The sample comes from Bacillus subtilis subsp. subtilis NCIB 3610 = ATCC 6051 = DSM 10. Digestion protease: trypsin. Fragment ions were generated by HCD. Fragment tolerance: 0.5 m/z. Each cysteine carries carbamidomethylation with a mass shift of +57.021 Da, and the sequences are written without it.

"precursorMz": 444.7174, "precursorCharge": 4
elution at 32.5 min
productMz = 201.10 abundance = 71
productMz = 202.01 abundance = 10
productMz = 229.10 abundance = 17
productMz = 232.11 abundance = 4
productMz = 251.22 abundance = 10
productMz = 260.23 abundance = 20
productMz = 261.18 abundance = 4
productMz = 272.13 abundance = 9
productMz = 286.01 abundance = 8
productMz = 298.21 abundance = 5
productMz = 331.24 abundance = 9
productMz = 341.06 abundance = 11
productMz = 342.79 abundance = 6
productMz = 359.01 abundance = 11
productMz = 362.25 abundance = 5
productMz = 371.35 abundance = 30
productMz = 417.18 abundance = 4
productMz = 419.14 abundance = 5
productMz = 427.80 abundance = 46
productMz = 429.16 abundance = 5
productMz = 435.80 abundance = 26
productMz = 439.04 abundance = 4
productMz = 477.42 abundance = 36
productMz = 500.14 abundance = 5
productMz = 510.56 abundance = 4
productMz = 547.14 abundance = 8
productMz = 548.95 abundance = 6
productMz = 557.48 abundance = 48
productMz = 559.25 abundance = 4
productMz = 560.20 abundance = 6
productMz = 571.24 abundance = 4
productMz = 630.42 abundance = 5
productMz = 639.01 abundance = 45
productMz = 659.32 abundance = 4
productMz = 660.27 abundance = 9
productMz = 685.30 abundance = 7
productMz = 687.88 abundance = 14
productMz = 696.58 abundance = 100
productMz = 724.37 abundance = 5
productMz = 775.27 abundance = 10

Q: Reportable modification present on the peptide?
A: None.

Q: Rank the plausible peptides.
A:
1. DLGVDYCVIGHSERR | 99%

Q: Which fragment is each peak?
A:
ion	m/z
y2	331.24
y5++	342.79
y6++	371.35
y7++	427.80
y8++	477.42
y9++	557.48
y10++	639.01
y11++	696.58
b2	229.10
b3	286.01
b5	500.14
y6-NH3	724.37
a2	201.10

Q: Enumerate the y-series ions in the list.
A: y2, y5, y6, y7, y8, y9, y10 and y11.

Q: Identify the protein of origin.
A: Triosephosphate isomerase (tpiA, P27876), residues 85 to 99.